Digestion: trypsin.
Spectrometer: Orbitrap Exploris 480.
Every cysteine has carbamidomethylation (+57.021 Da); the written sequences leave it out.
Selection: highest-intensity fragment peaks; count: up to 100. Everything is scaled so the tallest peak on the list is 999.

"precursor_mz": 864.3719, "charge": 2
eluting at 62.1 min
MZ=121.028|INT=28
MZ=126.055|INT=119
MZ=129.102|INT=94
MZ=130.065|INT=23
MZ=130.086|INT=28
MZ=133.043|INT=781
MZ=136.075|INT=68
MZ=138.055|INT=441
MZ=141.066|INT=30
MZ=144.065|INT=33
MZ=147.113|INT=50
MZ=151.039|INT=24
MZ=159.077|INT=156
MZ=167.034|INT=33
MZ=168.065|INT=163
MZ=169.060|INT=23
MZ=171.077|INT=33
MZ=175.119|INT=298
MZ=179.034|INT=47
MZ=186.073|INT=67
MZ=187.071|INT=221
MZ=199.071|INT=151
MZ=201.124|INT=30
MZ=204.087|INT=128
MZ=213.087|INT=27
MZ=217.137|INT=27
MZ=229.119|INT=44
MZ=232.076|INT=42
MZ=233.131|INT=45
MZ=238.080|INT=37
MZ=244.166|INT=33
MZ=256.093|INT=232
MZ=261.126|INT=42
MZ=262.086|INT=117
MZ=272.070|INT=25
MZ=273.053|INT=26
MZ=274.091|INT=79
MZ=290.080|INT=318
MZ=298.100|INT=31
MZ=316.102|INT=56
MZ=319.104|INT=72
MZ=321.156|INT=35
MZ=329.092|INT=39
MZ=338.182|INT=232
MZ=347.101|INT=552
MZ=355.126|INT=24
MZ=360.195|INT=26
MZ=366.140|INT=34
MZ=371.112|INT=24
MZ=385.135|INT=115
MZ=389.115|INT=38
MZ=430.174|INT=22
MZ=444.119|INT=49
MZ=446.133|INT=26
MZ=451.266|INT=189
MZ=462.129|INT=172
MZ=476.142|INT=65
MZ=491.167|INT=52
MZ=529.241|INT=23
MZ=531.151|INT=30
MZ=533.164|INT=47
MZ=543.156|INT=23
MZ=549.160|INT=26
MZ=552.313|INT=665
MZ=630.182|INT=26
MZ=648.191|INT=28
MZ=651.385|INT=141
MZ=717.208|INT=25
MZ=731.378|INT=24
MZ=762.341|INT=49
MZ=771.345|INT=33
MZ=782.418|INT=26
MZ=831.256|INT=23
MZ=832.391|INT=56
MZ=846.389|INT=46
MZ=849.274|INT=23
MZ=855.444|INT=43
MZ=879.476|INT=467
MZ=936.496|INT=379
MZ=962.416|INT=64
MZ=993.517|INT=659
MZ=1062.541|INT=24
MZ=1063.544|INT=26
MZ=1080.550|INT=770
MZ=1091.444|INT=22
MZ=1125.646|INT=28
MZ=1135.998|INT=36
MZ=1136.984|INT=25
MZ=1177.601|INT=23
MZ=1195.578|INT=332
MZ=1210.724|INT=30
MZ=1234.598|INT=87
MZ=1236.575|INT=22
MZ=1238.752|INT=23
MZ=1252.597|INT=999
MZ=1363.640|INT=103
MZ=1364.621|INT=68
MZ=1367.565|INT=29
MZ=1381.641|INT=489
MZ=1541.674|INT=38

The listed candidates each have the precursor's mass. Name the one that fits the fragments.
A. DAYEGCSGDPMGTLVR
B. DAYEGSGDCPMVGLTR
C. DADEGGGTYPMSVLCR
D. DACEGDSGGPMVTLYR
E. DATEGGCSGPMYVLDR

D
A count of matched b and y ions gives 4 for A, 4 for B, 4 for C, 21 for D and 4 for E.

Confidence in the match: 99%
Matched peaks: {"133.043": "imm. C(cam)", "136.075": "imm. Y", "159.077": "a2+", "169.060": "b2-H2O+", "175.119": "y1+", "187.071": "b2+", "201.124": "int(VT)", "232.076": "int(AC)", "262.086": "int(CE-CO)", "272.070": "int(CE-H2O)", "290.080": "int(CE)", "319.104": "a3+", "321.156": "y2-NH3+", "329.092": "b3-H2O+", "338.182": "y2+", "347.101": "b3+", "451.266": "y3+", "462.129": "int(CEGD)", "476.142": "b4+", "533.164": "b5+", "552.313": "y4+", "630.182": "b6-H2O+", "648.191": "b6+", "651.385": "y5+", "717.208": "b7-H2O+", "762.341": "y14-H2O++", "771.345": "y14++", "782.418": "y6+", "831.256": "b9-H2O+", "849.274": "b9+", "879.476": "y7+", "936.496": "y8+", "993.517": "y9+", "1062.541": "y10-H2O+", "1063.544": "y10-H2O+ isotope", "1080.550": "y10+", "1195.578": "y11+", "1234.598": "y12-H2O+", "1252.597": "y12+", "1363.640": "y13-H2O+", "1364.621": "y13-NH3+", "1381.641": "y13+", "1541.674": "y14+"}